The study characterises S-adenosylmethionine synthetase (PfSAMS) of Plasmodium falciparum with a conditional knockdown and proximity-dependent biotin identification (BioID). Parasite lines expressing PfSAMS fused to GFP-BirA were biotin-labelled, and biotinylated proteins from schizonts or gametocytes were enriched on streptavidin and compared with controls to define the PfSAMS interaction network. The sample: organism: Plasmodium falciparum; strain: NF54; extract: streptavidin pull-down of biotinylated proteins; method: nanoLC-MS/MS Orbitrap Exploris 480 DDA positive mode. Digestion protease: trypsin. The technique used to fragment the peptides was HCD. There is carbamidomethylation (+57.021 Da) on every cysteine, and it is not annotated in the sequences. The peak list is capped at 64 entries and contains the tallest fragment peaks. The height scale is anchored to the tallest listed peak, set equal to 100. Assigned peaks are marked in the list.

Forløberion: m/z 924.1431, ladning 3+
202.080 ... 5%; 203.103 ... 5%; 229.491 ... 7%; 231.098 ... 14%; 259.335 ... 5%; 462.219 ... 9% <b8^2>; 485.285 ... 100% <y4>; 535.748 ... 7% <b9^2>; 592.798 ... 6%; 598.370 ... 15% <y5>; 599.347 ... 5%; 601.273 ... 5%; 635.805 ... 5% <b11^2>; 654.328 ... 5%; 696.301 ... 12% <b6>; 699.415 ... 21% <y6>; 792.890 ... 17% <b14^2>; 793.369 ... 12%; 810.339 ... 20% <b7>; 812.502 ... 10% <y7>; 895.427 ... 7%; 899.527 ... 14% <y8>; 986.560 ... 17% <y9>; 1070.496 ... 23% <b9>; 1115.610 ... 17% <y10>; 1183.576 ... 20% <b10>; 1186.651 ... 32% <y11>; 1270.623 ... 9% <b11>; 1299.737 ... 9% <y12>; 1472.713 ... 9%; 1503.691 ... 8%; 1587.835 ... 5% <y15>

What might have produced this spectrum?
HNDTDINIFLSSNIAESSITIPNVR [almost certain]

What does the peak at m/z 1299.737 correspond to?
Peak m/z 1299.737 -> y12: the last 12 residues (IAESSITIPNVR), charge 1+.

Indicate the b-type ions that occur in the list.
b6, b7, b8, b9, b10, b11 and b14.

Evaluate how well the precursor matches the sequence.
The theoretical value, m/z 924.1384, yields a relative error of +5.1 ppm.

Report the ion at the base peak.
At m/z 485.285: y4, corresponding to the last 4 residues (PNVR), charge 1+.